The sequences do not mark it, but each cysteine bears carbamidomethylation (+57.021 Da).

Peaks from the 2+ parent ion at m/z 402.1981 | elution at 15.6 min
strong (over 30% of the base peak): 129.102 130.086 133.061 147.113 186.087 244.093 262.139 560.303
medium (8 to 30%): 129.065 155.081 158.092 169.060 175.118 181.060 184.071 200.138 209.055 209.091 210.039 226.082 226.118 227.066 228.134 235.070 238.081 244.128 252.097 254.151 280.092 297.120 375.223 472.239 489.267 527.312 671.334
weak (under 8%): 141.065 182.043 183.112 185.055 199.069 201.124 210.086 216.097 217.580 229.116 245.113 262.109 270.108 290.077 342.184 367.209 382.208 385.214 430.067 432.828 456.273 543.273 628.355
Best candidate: DQANIDK (99%)
Formula: C32H54N10O14 | Theoretical neutral mass: 802.3821 Da | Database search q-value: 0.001 | Species: Proteus mirabilis | Observed mass: 802.382 Da
Fragment annotation: y1-H2O = 129.102, y1-NH3 = 130.086, y1 = 147.113, internal-AN-CO = 158.092, internal-AN = 186.087, internal-NI-CO = 200.138, internal-ID-CO = 201.124, a2 = 216.097, b2-H2O = 226.082, b2-NH3 = 227.066, internal-NI = 228.134, internal-ID = 229.116, b2 = 244.093, y2-H2O = 244.128, y2-NH3 = 245.113, y2 = 262.139, b3-H2O = 297.120, y3 = 375.223, y4-NH3 = 472.239, y4 = 489.267, y5-NH3 = 543.273, y5 = 560.303, y6-NH3 = 671.334

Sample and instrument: The study's record names Candida albicans and Proteus mirabilis HI4320. Digestion enzyme: trypsin. The data come from Q Exactive HF.